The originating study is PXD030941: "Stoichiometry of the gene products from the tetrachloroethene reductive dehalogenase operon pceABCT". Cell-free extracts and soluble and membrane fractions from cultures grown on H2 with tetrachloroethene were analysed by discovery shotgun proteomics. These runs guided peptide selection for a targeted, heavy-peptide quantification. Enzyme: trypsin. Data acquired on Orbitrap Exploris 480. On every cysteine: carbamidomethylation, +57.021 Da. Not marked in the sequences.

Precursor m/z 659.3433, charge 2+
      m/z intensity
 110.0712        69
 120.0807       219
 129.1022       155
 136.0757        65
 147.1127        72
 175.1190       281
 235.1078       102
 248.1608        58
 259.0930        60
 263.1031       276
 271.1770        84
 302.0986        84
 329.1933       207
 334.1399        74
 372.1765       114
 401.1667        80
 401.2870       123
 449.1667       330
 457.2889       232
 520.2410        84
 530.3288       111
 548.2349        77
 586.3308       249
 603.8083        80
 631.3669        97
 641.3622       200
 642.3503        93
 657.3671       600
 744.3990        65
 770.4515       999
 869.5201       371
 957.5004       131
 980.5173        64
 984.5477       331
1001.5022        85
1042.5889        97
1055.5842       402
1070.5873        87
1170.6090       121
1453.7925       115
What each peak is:
175.1190,y1
329.1933,y3
457.2889,y4
586.3308,y5
657.3671,y6
770.4515,y7
869.5201,y8
984.5477,y9
1055.5842,y10
1170.6090,y11
263.1031,b2
334.1399,b3
449.1667,b4
548.2349,b5
235.1078,a2
520.2410,a5
302.0986,internal-DAD
401.1667,internal-DADV
120.0807,immonium F
Interpretation: FDADVLAEKPGR
Certainty: very high
Other candidates: nothing close
Modifications: none | Monoisotopic mass: 1316.6725 Da | Mass error: -0.3 ppm | Matched intensity: 72% | Backbone bonds with an ion: 10 of 11 | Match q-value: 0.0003